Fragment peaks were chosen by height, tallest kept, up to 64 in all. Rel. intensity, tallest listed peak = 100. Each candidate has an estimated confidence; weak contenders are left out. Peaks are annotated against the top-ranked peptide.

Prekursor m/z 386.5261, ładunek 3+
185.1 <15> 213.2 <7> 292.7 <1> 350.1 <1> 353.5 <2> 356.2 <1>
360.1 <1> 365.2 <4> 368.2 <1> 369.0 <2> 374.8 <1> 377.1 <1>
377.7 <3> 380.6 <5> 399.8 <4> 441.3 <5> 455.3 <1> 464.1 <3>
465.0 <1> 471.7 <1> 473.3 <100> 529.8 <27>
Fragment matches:
| m/z | ion |
|---|---|
| 399.8 | y7++ |
| 473.3 | y8++ +M(+15.99) |
| 529.8 | y9++ +I |
| 213.2 | b2+ +VI |
| 464.1 | y8-H2O++ |
| 441.3 | b4-H2O+ |
| 185.1 | a2+ |
| 380.6 | precursor-H2O+++ |
Best match: VIM(+15.99)VDHEGNK [0.99]
Mods: oxidation on M3
Elemental formula: C48H80N14O17S
Theoretical neutral mass: 1156.5547 Da
Explained intensity: 88%
Backbone bonds with an ion: 3 of 9
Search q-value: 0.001
Protein: Phosphoglucosamine mutase (glmM, Q8X9L2)
Position in protein: 247-256
Taxon: Escherichia coli
Residues whose order the peaks leave open: V4-K10

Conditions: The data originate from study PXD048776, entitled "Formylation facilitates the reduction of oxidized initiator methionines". Organism of origin: Escherichia coli. Cleavage enzyme: trypsin. Acquired with CID fragmentation. MS2 resolution: low (0.5 m/z tolerance).